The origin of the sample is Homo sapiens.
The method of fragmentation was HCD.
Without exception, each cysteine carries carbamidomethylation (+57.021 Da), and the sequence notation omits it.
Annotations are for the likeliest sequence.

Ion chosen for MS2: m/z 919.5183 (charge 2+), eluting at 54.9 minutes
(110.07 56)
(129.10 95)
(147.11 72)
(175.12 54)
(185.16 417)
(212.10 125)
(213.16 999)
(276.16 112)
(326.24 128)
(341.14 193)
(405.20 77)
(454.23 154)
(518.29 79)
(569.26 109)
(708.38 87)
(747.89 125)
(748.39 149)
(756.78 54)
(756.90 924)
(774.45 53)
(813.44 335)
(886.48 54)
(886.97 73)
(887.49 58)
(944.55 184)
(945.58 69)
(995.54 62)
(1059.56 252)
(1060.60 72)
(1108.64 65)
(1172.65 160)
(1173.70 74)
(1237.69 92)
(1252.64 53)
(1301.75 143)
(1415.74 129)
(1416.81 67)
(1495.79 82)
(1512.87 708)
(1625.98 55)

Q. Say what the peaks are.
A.
- b2, 213.16
- y13^2, 756.90
- a2, 185.16
- y14^2, 813.44
- y9, 1059.56
- int(PNE), 341.14
- y8, 944.55
- y10, 1172.65
- int(LPNE), 454.23
- y13-NH3^2, 748.39
- y12, 1415.74
- b3, 326.24
- int(PN), 212.10
- y13-H2O^2, 747.89
- y2, 276.16
- y1-H2O, 129.10
- y4, 518.29
- y3, 405.20
- y1, 147.11
- b13-NH3, 1416.81

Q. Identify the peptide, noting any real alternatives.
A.
  VLLPNEIDGLQKLEEK [very high, 99%]